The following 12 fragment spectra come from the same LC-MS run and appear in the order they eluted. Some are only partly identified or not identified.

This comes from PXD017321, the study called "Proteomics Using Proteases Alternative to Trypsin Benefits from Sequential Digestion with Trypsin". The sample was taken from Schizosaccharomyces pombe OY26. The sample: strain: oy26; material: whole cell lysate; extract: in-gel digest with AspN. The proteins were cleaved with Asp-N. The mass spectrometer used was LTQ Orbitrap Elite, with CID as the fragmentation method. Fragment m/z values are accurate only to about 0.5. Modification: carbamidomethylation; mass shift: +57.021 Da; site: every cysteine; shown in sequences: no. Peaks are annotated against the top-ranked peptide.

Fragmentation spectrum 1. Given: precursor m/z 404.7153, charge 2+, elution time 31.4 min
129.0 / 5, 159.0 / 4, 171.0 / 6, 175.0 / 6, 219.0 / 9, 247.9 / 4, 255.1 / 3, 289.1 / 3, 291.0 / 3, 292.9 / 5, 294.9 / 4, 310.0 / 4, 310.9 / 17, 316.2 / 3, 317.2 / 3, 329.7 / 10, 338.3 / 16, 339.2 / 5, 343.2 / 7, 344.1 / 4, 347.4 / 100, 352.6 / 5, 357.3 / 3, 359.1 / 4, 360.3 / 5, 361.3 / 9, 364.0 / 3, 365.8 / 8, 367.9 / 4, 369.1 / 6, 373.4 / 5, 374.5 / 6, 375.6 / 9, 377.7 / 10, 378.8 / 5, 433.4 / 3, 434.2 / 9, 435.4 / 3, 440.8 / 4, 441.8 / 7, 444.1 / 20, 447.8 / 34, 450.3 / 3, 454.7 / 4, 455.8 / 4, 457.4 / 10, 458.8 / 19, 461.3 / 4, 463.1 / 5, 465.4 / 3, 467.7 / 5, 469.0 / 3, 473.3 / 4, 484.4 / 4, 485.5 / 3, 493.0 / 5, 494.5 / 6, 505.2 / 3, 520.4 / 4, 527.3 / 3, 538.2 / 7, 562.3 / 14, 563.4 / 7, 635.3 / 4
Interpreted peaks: y6++ = 347.4 | y6-H2O++ = 338.3 | y5 = 562.3 | y2 or a2 = 219.0 | y4 = 434.2 | y4 13C = 435.4
Best hit: DMKKSLS (prob. 0.75); or other (prob. 0.25)
Observed mass: 807.416 Da

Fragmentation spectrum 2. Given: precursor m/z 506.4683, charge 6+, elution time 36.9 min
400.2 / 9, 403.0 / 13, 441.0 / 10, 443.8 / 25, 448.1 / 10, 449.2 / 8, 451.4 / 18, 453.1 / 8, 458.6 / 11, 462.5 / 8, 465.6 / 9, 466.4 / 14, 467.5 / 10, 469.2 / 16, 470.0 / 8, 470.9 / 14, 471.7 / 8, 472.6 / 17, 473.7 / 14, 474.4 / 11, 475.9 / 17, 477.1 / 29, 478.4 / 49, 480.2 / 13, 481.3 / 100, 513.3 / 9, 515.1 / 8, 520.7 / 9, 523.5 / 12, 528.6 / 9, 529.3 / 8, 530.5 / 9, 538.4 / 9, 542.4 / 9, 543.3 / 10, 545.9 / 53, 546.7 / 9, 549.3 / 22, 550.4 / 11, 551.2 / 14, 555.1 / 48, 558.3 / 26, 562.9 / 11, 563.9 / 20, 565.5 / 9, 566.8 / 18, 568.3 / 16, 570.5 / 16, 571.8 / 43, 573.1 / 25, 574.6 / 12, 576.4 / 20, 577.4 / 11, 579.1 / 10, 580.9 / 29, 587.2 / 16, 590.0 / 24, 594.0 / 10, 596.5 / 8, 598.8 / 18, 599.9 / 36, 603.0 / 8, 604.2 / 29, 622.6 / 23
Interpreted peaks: no assignments
Best hit: no confident match
Observed mass: 3032.766 Da

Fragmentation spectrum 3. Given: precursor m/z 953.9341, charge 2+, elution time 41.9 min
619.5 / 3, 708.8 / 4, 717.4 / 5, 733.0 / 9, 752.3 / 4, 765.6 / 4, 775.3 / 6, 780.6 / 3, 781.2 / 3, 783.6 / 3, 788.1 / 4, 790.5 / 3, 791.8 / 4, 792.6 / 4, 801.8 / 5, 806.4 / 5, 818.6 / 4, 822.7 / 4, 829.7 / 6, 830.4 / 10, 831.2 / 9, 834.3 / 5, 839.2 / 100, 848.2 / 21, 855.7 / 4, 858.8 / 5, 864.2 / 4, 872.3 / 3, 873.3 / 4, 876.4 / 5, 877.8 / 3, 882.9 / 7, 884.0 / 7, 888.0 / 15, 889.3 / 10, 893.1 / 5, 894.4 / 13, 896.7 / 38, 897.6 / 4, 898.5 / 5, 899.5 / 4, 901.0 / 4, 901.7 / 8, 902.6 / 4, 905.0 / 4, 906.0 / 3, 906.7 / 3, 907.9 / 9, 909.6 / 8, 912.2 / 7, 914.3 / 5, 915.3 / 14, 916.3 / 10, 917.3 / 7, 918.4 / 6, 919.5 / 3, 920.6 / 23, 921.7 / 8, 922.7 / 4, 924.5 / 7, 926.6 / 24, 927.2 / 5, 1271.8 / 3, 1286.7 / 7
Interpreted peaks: y14++ = 839.2 | y15++ = 896.7 | y8 = 924.5 | y11 = 1286.7 | y7-H2O = 775.3
Best hit: DDYARFSKMRHSAEHG (prob. 0.98)
Elemental formula: C80H119N27O26S; Observed mass: 1905.854 Da

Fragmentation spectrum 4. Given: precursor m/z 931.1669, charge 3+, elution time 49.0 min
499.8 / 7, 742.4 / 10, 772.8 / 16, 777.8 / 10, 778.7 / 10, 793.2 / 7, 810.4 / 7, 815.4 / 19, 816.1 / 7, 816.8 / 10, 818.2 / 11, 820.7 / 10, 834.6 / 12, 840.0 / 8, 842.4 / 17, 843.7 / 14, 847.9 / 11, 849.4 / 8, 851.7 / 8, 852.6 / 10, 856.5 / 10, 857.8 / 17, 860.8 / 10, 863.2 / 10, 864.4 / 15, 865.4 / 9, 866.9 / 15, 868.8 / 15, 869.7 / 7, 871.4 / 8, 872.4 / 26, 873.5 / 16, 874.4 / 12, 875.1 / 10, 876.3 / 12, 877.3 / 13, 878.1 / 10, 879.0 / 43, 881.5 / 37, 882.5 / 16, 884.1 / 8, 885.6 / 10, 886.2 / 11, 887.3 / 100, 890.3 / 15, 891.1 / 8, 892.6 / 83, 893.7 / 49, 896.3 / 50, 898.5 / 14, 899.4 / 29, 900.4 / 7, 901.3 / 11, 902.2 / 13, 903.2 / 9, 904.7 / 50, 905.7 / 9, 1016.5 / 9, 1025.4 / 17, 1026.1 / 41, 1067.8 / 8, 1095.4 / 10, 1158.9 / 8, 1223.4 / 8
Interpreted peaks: b8 = 896.3 | y19++ = 1025.4 | y7 = 842.4 | b6 = 742.4 | y15++ = 871.4 | y8++ = 499.8
Best hit: [Acetyl]-SSLQKRPGPGNSSQPTERPRKESIL (prob. 0.90)
Elemental formula: C117H199N39O40; Observed mass: 2790.479 Da

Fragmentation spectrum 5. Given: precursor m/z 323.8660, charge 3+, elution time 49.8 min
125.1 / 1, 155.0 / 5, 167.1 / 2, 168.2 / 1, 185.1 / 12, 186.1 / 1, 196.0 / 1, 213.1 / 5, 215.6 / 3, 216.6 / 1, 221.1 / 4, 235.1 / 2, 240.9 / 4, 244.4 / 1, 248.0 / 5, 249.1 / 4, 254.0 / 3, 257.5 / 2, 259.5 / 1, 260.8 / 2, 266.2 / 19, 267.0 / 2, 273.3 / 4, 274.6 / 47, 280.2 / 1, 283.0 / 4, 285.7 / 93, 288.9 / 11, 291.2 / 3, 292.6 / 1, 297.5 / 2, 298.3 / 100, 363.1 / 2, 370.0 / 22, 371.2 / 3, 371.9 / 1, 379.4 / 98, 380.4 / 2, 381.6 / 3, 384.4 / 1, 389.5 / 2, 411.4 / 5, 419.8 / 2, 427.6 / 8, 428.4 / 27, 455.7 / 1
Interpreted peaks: a3 = 298.3 | y6++ = 379.4 | y7+++ = 285.7 | a2 = 185.1 | b2 = 213.1 | y4++ = 273.3 | b5++ = 291.2
Best hit: DPLVRRTI (prob. 0.90)
Elemental formula: C42H76N14O12; Observed mass: 968.576 Da

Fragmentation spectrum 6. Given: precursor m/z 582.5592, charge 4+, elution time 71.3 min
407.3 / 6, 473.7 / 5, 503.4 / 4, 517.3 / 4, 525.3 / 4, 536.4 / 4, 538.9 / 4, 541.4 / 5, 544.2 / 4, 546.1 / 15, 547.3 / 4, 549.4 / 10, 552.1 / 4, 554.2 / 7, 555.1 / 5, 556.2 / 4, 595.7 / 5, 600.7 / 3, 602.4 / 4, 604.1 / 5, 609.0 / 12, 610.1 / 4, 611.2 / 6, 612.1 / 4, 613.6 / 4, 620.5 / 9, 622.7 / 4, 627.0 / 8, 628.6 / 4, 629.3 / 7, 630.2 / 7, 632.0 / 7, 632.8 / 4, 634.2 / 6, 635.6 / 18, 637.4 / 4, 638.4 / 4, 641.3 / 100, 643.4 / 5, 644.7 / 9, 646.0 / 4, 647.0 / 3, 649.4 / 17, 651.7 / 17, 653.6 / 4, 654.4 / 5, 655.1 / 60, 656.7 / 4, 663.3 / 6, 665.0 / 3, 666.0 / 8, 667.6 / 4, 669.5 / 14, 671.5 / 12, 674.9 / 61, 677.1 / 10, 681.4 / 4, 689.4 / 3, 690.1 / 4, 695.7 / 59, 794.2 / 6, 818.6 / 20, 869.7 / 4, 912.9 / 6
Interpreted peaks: y17+++ = 641.3 | y18+++ = 695.7 | y16+++ = 609.0 | y5 = 620.5 | b3 = 407.3
Best hit: DKYPPSRYLGSVSEKFQRAV (prob. 0.85); or other (prob. 0.15)
Elemental formula: C105H163N29O31; Observed mass: 2326.208 Da

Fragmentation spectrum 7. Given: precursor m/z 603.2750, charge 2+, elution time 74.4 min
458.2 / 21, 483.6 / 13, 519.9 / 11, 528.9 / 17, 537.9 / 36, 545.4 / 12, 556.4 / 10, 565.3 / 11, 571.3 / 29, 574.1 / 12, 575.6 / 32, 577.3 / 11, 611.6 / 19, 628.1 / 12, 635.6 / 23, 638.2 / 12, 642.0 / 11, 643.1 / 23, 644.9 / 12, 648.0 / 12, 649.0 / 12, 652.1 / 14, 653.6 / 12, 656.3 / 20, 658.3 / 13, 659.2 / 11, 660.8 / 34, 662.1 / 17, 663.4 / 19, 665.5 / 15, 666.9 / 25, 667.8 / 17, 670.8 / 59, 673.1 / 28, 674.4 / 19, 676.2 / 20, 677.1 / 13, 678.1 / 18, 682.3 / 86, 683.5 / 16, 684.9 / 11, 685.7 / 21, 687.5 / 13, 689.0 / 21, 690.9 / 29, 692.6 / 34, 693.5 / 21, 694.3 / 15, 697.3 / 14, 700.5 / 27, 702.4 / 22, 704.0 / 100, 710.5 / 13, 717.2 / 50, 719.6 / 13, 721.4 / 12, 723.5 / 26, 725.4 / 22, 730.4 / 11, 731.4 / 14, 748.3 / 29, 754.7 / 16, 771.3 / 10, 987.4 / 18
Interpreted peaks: b9++ = 537.9 | y7 = 748.3 | b3 = 458.2 | b8 = 987.4 | b6 = 771.3
Best hit: DWRPESSESL (prob. 0.65); or other (prob. 0.35)
Observed mass: 1204.535 Da

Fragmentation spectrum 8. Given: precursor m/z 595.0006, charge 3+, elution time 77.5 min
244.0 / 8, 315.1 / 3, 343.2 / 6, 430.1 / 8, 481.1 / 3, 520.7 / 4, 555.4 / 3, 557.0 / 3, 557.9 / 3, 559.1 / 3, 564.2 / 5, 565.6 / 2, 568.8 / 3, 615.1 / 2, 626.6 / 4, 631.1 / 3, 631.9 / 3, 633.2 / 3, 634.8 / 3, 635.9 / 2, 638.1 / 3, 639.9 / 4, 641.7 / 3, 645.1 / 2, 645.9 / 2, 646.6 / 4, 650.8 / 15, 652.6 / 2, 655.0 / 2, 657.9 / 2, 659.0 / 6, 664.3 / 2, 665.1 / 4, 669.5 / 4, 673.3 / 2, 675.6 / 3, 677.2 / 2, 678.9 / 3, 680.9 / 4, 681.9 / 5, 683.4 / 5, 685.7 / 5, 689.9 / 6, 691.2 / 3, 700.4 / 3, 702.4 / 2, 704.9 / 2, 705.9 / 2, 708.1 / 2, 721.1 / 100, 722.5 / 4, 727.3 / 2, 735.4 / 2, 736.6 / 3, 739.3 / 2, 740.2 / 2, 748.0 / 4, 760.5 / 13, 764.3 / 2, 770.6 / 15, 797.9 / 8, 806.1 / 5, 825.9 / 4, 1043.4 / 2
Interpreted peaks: y14++ = 721.1 | y15++ = 770.6 | b3 = 244.0 | b4 = 343.2 | y8 = 669.5
Best hit: DGAVPIYRNKPLAVVGGG (prob. 0.90)
Elemental formula: C80H131N23O23; Observed mass: 1781.980 Da

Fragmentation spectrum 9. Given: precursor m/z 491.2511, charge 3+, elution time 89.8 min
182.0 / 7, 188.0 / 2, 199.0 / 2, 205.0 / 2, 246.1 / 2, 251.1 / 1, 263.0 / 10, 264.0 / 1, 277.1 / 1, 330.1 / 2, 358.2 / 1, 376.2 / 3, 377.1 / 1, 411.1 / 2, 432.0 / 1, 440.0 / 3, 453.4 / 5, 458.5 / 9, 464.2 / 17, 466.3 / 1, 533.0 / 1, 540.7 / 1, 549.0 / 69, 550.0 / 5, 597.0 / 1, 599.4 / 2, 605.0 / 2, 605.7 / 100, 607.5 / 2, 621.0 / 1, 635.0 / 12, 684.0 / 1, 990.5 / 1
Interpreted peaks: y10++ = 605.7 | y9++ = 549.0 | b2 = 263.0 | b3 = 376.2 | y7++ = 440.0 | b2-NH3 = 246.1
Best hit: DM[Oxidation]IFASFIRRAE (prob. 0.90)
Elemental formula: C65H102N18O19S; Observed mass: 1470.731 Da

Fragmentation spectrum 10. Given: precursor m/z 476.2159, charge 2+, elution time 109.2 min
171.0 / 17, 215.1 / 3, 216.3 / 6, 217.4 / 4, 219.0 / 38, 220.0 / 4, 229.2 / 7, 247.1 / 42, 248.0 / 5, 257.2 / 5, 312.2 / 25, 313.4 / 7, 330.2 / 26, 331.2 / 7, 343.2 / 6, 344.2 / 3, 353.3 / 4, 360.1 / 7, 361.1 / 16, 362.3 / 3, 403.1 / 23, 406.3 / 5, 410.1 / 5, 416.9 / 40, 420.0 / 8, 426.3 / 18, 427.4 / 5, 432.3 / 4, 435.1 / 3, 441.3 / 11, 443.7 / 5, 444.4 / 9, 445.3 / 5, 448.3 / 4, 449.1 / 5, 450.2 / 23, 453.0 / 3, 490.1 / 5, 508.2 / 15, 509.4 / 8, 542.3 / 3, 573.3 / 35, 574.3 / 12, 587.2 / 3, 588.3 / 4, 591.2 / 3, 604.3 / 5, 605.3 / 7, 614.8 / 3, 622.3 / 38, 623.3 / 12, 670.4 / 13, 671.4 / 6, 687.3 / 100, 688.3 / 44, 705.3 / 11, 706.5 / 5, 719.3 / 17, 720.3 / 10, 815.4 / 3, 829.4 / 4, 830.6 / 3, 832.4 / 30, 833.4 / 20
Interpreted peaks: b2 = 247.1 | a2 = 219.0 | b5 = 622.3 | b7 = 832.4 | y3 = 330.2 | y3-H2O = 312.2 | b7 13C = 833.4 | y4-H2O = 426.3 | b6 = 719.3 | b3 = 361.1 | b4 = 508.2 | b5 13C = 623.3 | y6 = 705.3 | y4 = 444.4 | b3-H2O = 343.2 | y4-H2O 13C = 427.4 | b4-H2O = 490.1 | b5-H2O = 604.3 | y6 13C = 706.5 | b7-NH3 = 815.4
Best hit: DMNFNPLT (prob. 0.98)
Elemental formula: C41H62N10O14S; Observed mass: 950.417 Da

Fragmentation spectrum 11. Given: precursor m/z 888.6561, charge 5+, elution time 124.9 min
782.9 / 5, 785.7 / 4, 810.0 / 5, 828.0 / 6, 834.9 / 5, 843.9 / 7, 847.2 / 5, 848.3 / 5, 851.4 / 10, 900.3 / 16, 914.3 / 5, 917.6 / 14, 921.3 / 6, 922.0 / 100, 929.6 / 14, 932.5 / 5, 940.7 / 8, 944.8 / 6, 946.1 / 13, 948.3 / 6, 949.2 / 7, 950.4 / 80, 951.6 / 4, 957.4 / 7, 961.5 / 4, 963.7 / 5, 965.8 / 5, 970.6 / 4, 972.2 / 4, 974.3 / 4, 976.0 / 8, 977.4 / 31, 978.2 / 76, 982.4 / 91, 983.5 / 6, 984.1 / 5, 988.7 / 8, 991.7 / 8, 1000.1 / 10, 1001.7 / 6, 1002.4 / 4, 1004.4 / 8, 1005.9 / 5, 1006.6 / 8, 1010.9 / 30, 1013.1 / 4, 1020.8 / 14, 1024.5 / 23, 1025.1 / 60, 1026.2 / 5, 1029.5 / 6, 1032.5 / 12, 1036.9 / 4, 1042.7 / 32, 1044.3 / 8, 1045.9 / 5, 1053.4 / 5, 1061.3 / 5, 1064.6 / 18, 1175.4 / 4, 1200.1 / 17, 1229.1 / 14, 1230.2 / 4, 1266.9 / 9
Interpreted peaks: no assignments
Best hit: unidentified
Observed mass: 4438.244 Da

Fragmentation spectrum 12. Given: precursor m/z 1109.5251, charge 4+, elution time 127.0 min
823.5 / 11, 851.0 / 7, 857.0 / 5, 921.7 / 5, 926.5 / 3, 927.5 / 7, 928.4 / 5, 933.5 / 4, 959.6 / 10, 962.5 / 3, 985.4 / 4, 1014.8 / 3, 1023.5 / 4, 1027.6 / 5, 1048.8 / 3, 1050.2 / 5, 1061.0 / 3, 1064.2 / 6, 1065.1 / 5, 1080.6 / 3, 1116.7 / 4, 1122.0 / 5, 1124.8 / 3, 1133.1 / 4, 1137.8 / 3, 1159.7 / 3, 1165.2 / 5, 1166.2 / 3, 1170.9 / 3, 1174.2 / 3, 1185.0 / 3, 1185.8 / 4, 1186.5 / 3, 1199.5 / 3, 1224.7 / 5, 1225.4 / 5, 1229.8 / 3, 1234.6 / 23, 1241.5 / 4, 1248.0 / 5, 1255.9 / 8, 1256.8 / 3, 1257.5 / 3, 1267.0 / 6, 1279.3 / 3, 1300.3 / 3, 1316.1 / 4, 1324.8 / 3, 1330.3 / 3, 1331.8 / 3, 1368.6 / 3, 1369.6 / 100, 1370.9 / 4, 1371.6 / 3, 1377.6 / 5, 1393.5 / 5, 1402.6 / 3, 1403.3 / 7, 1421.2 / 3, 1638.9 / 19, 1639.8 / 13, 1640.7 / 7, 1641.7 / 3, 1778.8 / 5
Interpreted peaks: y14 = 1638.9 | y14 13C = 1639.8 | b17++ = 959.6 | y33+++ = 1255.9 | y7 = 926.5
Best hit: DNTPENPLPTSYQVHSHSMKASEFVPFAGNLITELFQCE (prob. 0.85); or other (prob. 0.15)
Elemental formula: C196H292N50O64S2; Observed mass: 4434.071 Da